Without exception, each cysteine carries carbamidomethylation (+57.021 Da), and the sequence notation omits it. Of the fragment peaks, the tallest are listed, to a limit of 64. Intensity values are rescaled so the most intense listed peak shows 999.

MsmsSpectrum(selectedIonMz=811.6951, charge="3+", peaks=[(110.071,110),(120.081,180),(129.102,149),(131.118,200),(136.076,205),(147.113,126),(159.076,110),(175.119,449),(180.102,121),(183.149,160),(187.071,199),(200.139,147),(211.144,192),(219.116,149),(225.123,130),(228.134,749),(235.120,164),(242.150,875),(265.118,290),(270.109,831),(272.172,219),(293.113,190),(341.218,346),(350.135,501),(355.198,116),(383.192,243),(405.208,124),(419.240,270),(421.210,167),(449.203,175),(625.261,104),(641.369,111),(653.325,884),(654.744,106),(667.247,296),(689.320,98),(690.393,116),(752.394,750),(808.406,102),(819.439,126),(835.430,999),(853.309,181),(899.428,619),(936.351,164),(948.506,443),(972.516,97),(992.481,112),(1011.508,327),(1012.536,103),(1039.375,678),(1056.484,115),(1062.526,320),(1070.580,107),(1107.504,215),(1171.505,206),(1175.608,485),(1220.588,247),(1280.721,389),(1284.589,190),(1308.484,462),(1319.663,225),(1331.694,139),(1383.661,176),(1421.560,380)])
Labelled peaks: y1+ +R 175.119, y3+ +TE 405.208, y5+ +FT 653.325, y6+ +V 752.394, y7+ +M(ox) 899.428, b2+ +GE 187.071, b8+ 853.309, b10+ +GE 1039.375, b13+ +PGD 1308.484, b13++ 654.744, b14+ +L 1421.560, y7-CH4SO+ 835.430, a2+ 159.076, internal PGD 270.109, internal PGDL 383.192, internal PHMDGE 667.247, immonium H 110.071, immonium F 120.081
Candidate: GEGEPHMDGEPGDLIM(ox)VFTTER (confidence 90%)
Mods: oxidation on M16
Formula: C102H157N27O38S2
Monoisotopic mass: 2432.0624 Da
Error: +0.4 ppm
Stretches of unproven order: G1-E2, G3-D8, G9-E10, P11-D13, F18-T19, T20-E21

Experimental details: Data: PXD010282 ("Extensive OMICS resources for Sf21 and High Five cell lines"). Species in the dataset: Spodoptera frugiperda and Trichoplusia ni. Proteins were subjected to digestion with trypsin. Peaks come from MaxQuant's processed lists, in which most multiply charged fragments are given as 1+.